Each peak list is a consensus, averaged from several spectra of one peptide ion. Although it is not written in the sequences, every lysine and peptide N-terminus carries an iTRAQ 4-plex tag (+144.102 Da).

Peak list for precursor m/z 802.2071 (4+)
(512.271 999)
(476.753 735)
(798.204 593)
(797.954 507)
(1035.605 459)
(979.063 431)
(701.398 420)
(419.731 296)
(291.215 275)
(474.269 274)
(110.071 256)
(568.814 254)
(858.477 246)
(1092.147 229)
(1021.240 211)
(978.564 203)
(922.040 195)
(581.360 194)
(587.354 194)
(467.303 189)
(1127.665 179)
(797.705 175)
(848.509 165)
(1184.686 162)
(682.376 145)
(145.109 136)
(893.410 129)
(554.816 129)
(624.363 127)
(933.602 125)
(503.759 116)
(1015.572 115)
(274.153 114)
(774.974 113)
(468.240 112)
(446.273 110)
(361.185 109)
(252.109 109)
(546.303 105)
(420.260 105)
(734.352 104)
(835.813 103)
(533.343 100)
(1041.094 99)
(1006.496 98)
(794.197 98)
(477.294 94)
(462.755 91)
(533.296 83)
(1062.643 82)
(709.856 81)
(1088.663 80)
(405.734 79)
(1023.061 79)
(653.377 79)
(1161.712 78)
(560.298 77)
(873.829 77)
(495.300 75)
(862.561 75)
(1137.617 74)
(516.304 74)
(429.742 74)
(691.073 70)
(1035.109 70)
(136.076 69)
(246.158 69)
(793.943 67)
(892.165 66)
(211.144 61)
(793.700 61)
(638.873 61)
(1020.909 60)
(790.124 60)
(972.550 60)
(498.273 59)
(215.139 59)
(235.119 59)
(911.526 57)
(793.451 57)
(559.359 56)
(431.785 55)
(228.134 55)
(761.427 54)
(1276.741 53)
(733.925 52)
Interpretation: ESLLNHNAIINFFKDVEAGKIEK (prob. 0.99)
Chemical formula: C135[13C]12H237N35[15N]4O40
Backbone bonds with an ion: 21 of 22
Peak identities: Imm-H (110.07), cleaved tag (145.11), LN internal (228.13), a1 (246.16), NH internal (252.11), b1 (274.15), y1 (291.22), b2 (361.19), b6^2+ (419.73), y2 (420.26), y5^2+ (431.79), a3 (446.27), y6^2+ (467.30), b7-NH3^2+ (468.24), b3 (474.27), b7^2+ (476.75), b8-NH3^2+ (503.76), b8^2+ (512.27), y3 (533.34), a4 (559.36), b9-NH3^2+ (560.30), b9^2+ (568.81), y8^2+ (581.36), b4 (587.35), y9^2+ (638.87), b11^2+ (682.38), b5 (701.40), y22^4+ (733.93), y10^2+ (774.97), y17^3+ (790.12), p-H2O^4+ (797.71), p-NH3^4+ (797.95), p-NH3^4+ isotope (798.20), y18^3+ (835.81), y11^2+ (848.51), y5 (862.56), y19^3+ (873.83), y20^3+ (911.53), y12^2+ (922.04), y6 (933.60), b22^3+ (972.55), y13^2+ (979.06), b15^2+ (1023.06), y14^2+ (1035.61), y7 (1062.64), y15^2+ (1092.15), y16^2+ (1127.67), y8 (1161.71), y17^2+ (1184.69), y9 (1276.74)

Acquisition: Organism: Plasmodium falciparum. Precursor fragmentation: HCD.